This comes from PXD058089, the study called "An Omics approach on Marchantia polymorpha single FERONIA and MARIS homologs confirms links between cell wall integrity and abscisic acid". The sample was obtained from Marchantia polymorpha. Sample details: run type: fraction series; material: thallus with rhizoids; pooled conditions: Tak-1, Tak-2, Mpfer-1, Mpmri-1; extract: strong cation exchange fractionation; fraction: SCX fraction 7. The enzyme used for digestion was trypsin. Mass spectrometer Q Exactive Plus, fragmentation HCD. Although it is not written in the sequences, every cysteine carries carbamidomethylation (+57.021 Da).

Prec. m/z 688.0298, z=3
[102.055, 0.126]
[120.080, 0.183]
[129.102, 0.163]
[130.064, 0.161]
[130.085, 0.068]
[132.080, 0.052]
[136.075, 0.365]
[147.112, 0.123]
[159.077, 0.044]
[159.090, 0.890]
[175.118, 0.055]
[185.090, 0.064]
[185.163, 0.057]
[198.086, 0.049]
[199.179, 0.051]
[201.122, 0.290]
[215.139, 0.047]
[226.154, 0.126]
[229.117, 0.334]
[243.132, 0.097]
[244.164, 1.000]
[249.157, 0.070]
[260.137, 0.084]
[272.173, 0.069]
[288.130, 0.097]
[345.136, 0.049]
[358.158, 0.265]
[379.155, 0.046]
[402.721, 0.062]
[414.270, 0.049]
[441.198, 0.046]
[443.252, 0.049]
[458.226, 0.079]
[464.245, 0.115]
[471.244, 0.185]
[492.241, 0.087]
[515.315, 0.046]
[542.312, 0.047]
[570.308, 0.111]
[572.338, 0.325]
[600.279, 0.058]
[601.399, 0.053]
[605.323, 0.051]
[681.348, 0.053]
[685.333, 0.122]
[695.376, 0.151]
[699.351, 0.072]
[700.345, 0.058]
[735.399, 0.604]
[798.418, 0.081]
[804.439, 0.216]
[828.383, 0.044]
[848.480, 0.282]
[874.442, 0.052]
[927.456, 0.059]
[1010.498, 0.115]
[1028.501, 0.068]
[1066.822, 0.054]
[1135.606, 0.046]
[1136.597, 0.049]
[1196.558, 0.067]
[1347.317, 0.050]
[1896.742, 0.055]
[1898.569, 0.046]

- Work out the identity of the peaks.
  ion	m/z
y1 +K	147.112
y2 +P	244.164
y4 +GI	414.270
y5 +T	515.315
y6 +G	572.338
y7 +Y	735.399
y8 +I	848.480
y10 +TW	1135.606
b2 +VE	229.117
b3 +E	358.158
b4 +L	471.244
b5 +V	570.308
b6 +D	685.333
b7 +L	798.418
b8 +E	927.456
b9 +T	1028.501
y1-H2O	129.102
y1-NH3	130.085
y2-H2O	226.154
y5-H2O 2+	249.157
b9-H2O	1010.498
a2	201.122
a5	542.312
internal GT	159.077
internal EL-CO	215.139
internal EL	243.132
internal TW-CO	260.137
internal TW	288.130
internal YGTG	379.155
E immonium	102.055
Y immonium	136.075
W immonium	159.090

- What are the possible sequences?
  1. VEELVDLETWIYGTGIPK | 99%

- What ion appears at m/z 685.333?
  For m/z 685.333, the assignment is b6: the first 6 residues (VEELVD), charge 1+.

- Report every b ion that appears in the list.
  b2, b3, b4, b5, b6, b7, b8 and b9.

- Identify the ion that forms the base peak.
  That peak, m/z 244.164, is y2: the last 2 residues (PK), charge 1+.

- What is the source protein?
  Calponin-homology (CH) domain-containing protein (AXG93_1154s1670, A0A176WTV7), residues 1313 to 1330; the same sequence is also encoded elsewhere (other genes: 1).